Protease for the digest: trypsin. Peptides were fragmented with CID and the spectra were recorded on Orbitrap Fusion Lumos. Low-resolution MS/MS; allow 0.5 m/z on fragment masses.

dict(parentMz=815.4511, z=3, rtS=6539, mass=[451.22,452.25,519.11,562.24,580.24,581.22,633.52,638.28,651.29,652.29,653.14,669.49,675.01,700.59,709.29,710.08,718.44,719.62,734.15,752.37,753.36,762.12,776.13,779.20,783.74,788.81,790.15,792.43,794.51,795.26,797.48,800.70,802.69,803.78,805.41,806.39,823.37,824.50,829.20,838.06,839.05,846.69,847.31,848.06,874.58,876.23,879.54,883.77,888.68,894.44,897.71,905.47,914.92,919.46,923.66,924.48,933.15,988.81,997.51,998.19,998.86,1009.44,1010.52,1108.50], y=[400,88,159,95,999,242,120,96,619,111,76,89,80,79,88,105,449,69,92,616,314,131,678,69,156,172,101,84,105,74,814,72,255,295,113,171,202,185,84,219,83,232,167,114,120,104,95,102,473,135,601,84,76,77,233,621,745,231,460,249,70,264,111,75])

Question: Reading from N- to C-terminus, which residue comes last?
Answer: Lysine (K).

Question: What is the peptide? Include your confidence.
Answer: TLK[+304.2071]GETTTEAVDAATAEK[+304.2071]
Conf.: 99%

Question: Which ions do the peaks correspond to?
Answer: 451.22 = y1 +K[+304.2071]; 580.24 = y2 +E; 651.29 = y3 +A; 752.37 = y4 +T; 823.37 = y5 +A; 894.44 = y6 +A; 1009.44 = y7 +D; 1108.50 = y8 +V; 633.52 = b9²⁺; 718.44 = b11²⁺ +AV; 776.13 = b12²⁺ +D; 847.31 = b14²⁺ +AA; 897.71 = b15²⁺ +T; 933.15 = b16²⁺ +A; 997.51 = b17²⁺ +E; 562.24 = y2-H2O; 805.41 = y5-H2O or a5; 806.39 = y13²⁺ or y5-NH3; 452.25 = y1+i; 581.22 = y2+i; 652.29 = y3+i; 753.36 = y4+i; 1010.52 = y7+i

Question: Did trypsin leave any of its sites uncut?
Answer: Missed cleavage count: 1; located after K3.

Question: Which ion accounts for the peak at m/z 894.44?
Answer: m/z 894.44 is y6: the last 6 residues (AATAEK), charge 1+.

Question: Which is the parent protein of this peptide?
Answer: Immunoglobulin G-binding protein G (spg, P06654, Streptococcus sp.), residues 237 to 254.